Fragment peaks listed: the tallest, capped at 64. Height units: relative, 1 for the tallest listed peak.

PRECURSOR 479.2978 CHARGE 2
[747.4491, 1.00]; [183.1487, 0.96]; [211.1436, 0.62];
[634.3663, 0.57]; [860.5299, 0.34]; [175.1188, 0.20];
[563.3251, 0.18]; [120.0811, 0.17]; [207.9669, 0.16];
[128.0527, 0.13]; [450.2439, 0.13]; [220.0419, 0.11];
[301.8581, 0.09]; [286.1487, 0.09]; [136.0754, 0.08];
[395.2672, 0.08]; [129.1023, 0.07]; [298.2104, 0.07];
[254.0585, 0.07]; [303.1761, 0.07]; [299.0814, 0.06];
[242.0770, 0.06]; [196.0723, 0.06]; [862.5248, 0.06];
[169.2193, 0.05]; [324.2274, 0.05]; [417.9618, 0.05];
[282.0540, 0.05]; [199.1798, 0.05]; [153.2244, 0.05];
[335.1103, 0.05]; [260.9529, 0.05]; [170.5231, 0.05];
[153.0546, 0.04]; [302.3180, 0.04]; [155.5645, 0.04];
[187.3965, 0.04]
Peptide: PLLALFQR
Probability: 99%
Mods: none
Molecular formula: C46H76N12O10
Theoretical neutral mass: 956.5807 Da
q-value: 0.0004
Ion assignments: 747.4491 -> y6, 183.1487 -> a2, 211.1436 -> b2, 634.3663 -> y5, 860.5299 -> y7, 175.1188 -> y1, 563.3251 -> y4, 120.0811 -> Imm-F, 450.2439 -> y3, 286.1487 -> y2-NH3, 395.2672 -> b4, 298.2104 -> internal LLA, 303.1761 -> y2, 324.2274 -> b3

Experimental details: Protease: trypsin. For these measurements the instrument was Q Exactive and fragmentation was done by HCD.